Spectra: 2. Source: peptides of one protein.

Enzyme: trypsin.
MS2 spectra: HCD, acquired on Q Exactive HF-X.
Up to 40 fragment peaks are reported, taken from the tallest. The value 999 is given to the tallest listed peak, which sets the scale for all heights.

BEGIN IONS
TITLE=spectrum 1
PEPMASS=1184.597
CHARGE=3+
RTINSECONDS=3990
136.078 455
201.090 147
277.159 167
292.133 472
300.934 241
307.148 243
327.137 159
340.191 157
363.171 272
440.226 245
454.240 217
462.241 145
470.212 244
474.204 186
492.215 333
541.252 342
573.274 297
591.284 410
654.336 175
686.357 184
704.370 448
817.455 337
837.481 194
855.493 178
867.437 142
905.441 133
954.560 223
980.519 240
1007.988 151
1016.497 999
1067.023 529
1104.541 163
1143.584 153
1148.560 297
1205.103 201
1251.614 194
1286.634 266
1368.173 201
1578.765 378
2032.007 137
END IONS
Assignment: EAYQVLLYYLYTPIENPTEFAQNHLAYC(+57.02)K - very strong, 99%
What each peak is: 307.148 y2; 470.212 y3; 541.252 y4; 654.336 y5; 905.441 y7; 1104.541 y9; 1251.614 y10; 1578.765 y13; 2032.007 y17; 1016.497 y17 2+; 1067.023 y18 2+; 1148.560 y19 2+; 1205.103 y20 2+; 1286.634 y21 2+; 1368.173 y22 2+; 201.090 b2; 492.215 b4; 591.284 b5; 704.370 b6; 817.455 b7; 980.519 b8; 1143.584 b9; 1007.988 y17-NH3 2+; 474.204 b4-H2O; 573.274 b5-H2O; 686.357 b6-H2O; 277.159 LY internal; 292.133 YQ internal; 327.137 YY internal; 340.191 PIE internal; 363.171 AYQ internal; 440.226 LYY internal; 462.241 AYQV internal; 136.078 imm. Y

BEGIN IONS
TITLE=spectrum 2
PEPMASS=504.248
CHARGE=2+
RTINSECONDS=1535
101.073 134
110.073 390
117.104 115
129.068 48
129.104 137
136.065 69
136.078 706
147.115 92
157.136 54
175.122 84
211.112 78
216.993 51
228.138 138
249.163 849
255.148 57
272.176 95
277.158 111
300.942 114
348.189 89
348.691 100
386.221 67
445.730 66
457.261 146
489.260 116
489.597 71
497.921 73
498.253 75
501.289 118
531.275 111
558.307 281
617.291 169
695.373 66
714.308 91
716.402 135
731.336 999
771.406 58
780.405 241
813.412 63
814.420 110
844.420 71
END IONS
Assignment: YINC(+57.02)ANPR - very strong, 99%
What each peak is: 175.122 y1; 272.176 y2; 386.221 y3; 457.261 y4; 617.291 y5; 731.336 y6; 844.420 y7; 277.158 b2; 255.148 y2-NH3; 714.308 y6-NH3; 249.163 a2; 228.138 IN internal; 136.078 imm. Y

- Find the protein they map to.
  tRNA uridine(34) hydroxylase (ybfQ, A0A1D2JTH6, Brochothrix thermosphacta).

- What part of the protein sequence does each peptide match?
  EAYQVLLYYLYTPIENPTEFAQNHLAYCK (6-34), YINCANPR (260-267).

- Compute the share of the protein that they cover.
  37 of 320 residues (12%).